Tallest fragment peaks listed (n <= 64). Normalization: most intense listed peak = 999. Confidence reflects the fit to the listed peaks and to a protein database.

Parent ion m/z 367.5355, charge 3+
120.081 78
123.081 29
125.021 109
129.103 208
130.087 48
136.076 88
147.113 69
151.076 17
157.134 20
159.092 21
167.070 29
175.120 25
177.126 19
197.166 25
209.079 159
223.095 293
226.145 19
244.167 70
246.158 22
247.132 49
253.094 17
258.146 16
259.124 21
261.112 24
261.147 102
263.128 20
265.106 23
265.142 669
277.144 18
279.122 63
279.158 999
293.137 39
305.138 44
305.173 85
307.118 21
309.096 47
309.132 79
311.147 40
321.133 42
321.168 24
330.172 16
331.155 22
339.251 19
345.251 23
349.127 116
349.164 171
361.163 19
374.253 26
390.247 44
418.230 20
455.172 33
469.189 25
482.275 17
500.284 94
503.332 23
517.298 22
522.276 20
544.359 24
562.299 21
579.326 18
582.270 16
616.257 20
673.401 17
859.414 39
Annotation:
y(1)	147.11
y(2)	244.17
y(4)	522.28
y(5)++	330.17
y(7)	859.41
b(5)	579.33
y(1)-H2O	129.10
y(1)-NH3	130.09
b(5)-NH3	562.30
F immonium	120.08
Assignment: KLAEHMFPK, probability 90%
Monoisotopic mass: 1099.5848 Da
Precursor error: -0.2 ppm
Matched intensity: 13%
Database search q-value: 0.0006
From protein: Armadillo repeat-containing X-linked protein 3 (ARMCX3, Q9UH62)
Neutral mass: 1099.585 Da
Order taken from the database: K1-L2, A3-E4, M6-F7

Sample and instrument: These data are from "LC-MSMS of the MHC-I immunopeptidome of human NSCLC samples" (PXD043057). Sample from Homo sapiens. Experimental condition: material: lung tumor tissue; clinical group: non-small cell lung carcinoma; extract: MHC class I immunoprecipitation (W6/32), eluted peptides. Protease: none. Data acquired on orbitrap.